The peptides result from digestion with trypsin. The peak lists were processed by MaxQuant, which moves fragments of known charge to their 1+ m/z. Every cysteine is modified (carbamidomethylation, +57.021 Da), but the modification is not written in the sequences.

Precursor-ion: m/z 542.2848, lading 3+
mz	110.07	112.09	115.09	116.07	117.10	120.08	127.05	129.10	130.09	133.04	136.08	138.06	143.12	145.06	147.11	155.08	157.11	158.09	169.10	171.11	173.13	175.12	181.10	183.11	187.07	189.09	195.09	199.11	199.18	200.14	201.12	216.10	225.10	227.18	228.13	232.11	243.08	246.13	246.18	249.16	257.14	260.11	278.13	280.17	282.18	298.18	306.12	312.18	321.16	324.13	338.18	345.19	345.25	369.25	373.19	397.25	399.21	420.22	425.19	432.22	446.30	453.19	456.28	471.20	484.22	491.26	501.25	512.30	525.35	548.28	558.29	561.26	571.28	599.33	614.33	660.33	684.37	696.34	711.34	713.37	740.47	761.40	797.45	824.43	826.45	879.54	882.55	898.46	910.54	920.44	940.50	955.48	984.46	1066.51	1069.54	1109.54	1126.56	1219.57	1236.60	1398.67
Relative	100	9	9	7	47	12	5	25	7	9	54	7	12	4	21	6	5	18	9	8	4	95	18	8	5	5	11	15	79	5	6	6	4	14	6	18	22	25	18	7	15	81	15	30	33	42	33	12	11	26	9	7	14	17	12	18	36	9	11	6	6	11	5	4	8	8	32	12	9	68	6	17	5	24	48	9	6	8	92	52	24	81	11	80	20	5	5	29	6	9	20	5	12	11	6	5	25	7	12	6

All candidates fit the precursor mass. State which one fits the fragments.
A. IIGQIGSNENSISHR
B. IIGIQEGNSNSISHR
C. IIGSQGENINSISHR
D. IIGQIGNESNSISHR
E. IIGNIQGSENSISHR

Answer: C, IIGSQGENINSISHR. Ion types: b and y; matched: 9 for A, 9 for B, 12 for C, 9 for D and 8 for E.

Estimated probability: 99%
Assignments: H immonium at 110.07; R-NH3 immonium at 112.09; y1-H2O at 157.11; y1-NH3 at 158.09; y1 at 175.12; a2 at 199.18; b2 at 227.18; y2 at 312.18; internal ISH at 338.18; y3 at 399.21; y4 at 512.30; y5 at 599.33; y6-NH3 at 696.34; y6 at 713.37; y7 at 826.45; y8 at 940.50; y9 at 1069.54; y10-NH3 at 1109.54; y10 at 1126.56; y11-H2O at 1236.60; y13 at 1398.67